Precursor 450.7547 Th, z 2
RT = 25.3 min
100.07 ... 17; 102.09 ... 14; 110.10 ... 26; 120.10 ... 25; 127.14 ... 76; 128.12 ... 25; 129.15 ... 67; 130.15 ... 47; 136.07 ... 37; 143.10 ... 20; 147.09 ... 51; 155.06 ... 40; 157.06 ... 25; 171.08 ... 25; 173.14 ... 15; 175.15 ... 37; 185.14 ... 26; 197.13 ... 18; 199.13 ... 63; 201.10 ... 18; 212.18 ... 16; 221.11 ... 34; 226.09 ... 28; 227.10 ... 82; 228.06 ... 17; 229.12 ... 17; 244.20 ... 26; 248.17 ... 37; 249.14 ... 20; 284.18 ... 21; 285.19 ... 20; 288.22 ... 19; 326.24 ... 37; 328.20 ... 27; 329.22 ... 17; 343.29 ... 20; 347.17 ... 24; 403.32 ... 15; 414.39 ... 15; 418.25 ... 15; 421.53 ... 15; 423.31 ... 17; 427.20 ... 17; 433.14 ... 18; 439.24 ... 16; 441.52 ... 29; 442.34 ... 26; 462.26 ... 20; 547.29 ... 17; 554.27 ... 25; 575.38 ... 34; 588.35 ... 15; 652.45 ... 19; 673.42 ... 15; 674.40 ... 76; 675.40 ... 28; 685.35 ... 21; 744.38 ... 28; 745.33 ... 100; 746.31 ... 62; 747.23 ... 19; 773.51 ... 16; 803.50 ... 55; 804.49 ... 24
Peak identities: b2 (227.10), y6 (674.40), y1-H2O (129.15), a2 (199.13), y7 (803.50), y1 (147.09), y2 (248.17), b3 (326.24), y5 (575.38), y6 isotope (675.40), b5 (554.27), y7 isotope (804.49), y3 (347.17), y4 (462.26), y5++ (288.22), b4 (439.24)
First choice: PEVIDVTK (0.50); else PEVLDVTK (0.50)
Mass alone cannot separate the I and L versions.
Precursor neutral mass: 899.495 Da

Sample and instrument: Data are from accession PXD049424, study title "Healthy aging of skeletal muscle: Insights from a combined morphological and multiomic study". Organism(s): Homo sapiens. The sample: material: skeletal muscle biopsy; clinical group: healthy (no neuromuscular disorder); extract: whole tissue protein lysate, tryptic digest. Proteins were cut into peptides with trypsin. The spectra come from Orbitrap Fusion Lumos, and fragmentation was by HCD. Fragment masses are of low resolution, good to about 0.5 m/z.